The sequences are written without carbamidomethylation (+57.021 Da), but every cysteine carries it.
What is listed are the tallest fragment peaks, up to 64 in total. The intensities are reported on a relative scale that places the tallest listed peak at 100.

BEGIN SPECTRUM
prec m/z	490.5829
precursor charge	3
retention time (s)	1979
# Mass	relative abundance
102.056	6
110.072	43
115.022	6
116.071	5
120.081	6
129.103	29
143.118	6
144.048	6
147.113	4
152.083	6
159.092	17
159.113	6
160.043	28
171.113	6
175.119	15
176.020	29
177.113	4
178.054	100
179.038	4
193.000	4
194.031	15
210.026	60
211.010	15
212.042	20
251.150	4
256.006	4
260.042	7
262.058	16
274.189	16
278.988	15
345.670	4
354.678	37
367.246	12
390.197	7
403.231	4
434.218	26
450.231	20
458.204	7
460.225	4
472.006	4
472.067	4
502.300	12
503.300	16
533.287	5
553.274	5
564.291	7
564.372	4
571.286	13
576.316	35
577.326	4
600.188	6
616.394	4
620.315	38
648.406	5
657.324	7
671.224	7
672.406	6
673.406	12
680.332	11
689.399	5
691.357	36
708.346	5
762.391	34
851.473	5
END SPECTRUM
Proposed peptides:
* [Formyl]-KWDLHAASVVCR (prob. 80%)
Precursor neutral mass: 1468.727 Da
Peak assignments:
imm(H) 110.07
y5+ 620.32
b5++ 354.68
y6+ 691.36
y7+ 762.39
a1+ 129.10
y3+ 434.22
y8++ 450.23
imm(W) 159.09
y1+ 175.12
b4+ 571.29
b6++ 390.20
y10++ 564.29
y11++ 657.32
b3+ 458.20
y4+ 533.29
b5+ 708.35
b4-H2O+ 553.27
b5-H2O++ 345.67
b8-H2O++ 460.23

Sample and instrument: Sample source (organism): Homo sapiens. Proteins were subjected to digestion with trypsin. Frag. method: HCD.